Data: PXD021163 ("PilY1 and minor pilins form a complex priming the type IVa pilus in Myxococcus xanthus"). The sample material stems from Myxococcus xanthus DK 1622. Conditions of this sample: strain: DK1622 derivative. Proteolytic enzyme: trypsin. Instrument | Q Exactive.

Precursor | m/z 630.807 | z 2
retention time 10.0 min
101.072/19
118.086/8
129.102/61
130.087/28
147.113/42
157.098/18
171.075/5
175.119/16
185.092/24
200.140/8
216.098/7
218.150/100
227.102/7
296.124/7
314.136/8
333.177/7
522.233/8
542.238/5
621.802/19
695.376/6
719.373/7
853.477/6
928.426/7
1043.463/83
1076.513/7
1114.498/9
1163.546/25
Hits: {"PSELDRTEDAK": "confident, 99%"}
Modified residues: none; Bonds covered: 7 of 10; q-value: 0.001; Protein: tRNA pseudouridine synthase D (truD, Q1D5D5); Location: 174-184; Precursor neutral mass: 1259.599 Da
Annotation:
129.102	y1-H2O
130.087	y1-NH3
147.113	y1
157.098	a2
185.092	b2
200.140	y2-H2O
218.150	y2
296.124	b3-H2O
314.136	b3
333.177	y3
522.233	b9^2+
542.238	b5
621.802	parent-H2O^2+
719.373	y6
928.426	b8
1043.463	b9
1076.513	y9
1114.498	b10
1163.546	y10